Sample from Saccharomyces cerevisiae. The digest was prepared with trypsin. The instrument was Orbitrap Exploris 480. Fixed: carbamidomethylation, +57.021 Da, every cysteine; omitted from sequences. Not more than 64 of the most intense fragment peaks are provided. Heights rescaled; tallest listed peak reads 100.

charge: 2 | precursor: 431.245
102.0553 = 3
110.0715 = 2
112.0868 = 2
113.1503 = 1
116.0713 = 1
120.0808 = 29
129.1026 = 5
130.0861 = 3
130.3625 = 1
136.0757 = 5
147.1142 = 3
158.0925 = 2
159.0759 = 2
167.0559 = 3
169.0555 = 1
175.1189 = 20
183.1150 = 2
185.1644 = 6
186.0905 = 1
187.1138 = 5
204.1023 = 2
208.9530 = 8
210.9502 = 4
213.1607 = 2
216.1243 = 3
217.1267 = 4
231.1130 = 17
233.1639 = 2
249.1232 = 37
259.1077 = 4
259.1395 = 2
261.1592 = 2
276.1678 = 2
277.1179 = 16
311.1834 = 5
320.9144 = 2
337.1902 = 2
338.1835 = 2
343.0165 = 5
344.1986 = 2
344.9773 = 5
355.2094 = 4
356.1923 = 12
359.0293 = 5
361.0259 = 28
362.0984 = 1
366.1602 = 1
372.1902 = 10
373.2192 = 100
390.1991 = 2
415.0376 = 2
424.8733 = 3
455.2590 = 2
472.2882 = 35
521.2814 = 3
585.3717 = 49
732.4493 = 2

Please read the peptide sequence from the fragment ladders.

Charge 2+ and m/z 431.245 put the neutral mass of the precursor at 860.475 Da.

y ions, from the C-terminus, starting at water plus a proton (19.018):
y1 175.1189: +156.1011 = R
y2 276.1678: +101.0489 = T
y3 373.2192: +97.0514 = P
y4 472.2882: +99.0690 = V
y5 585.3717: +113.0835 = L/I
End of the y ladder to MH+: 276.11 = a gap that fits E + F (order open)

b series, reading in from the N-terminus, initial value a proton (1.007):
b2 277.1179: +276.1106 = a gap that fits E + F (order open)
b3 390.1991: +113.0812 = L/I

Putting the steps together: <gap 276.1106>LVPTR. This is not a full sequence. Any L could be I.

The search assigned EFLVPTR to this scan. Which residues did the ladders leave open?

276.1106: EF, 276.111 by calculation
The peptide's calculated mass is 860.476 Da.

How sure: 0.99
Peak assignments: a1 at 102.0553; immonium R-NH3 at 112.0868; immonium F at 120.0808; y1-NH3 at 158.0925; y1 at 175.1189; int LV-CO at 185.1644; int LV at 213.1607; int FL-CO at 233.1639; a2 at 249.1232; b2-H2O at 259.1077; y2-NH3 at 259.1395; int FL at 261.1592; y2 at 276.1678; b2 at 277.1179; y3-H2O at 355.2094; y3-NH3 at 356.1923; b3-H2O at 372.1902; y3 at 373.2192; b3 at 390.1991; y4-NH3 at 455.2590; y4 at 472.2882; y5 at 585.3717